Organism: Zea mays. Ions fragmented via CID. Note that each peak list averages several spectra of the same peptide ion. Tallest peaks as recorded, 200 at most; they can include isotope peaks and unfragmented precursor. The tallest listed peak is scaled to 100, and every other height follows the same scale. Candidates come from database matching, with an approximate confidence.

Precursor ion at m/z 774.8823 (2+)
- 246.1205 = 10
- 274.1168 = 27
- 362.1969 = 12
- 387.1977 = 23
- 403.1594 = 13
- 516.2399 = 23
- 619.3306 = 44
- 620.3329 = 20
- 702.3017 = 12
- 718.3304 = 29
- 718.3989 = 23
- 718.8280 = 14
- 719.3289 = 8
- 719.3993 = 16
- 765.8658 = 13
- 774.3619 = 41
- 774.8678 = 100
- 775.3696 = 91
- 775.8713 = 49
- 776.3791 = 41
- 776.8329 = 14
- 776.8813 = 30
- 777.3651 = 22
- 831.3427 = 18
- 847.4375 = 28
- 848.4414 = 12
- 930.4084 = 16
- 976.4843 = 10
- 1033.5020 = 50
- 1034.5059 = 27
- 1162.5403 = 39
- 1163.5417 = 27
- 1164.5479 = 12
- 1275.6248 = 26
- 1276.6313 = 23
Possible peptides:
1. IC[+57.0215]IEGEEVGSIQSK [99%]
Chemical formula: C64H109N17O25S | Calculated mass: 1547.7501 Da | Bond coverage: 9 of 13
Annotated peaks: 362.1969 -> y3 +QSK; 619.3306 -> y6 +GSI; 718.3989 -> y7 +V; 847.4375 -> y8 +E; 976.4843 -> y9 +E; 1033.5020 -> y10 +G; 1162.5403 -> y11 +E; 1275.6248 -> y12 +I; 718.3304 -> y13^2+ +C[+57.0215]; 274.1168 -> b2 +IC[+57.0215]; 387.1977 -> b3 +I; 516.2399 -> b4 +E; 702.3017 -> b6 +GE; 831.3427 -> b7 +E; 930.4084 -> b8 +V; 246.1205 -> a2; 765.8658 -> parent-H2O^2+; 774.8678 -> parent^2+; 403.1594 -> int C[+57.0215]IE; 620.3329 -> y6 iso1; 718.8280 -> y13^2+ iso1; 719.3289 -> y13^2+ iso2; 719.3993 -> y7 iso1; 775.3696 -> parent^2+ iso1; 775.8713 -> parent^2+ iso2; 776.3791 -> parent^2+ iso3; 848.4414 -> y8 iso1; 1034.5059 -> y10 iso1; 1163.5417 -> y11 iso1; 1164.5479 -> y11 iso2; 1276.6313 -> y12 iso1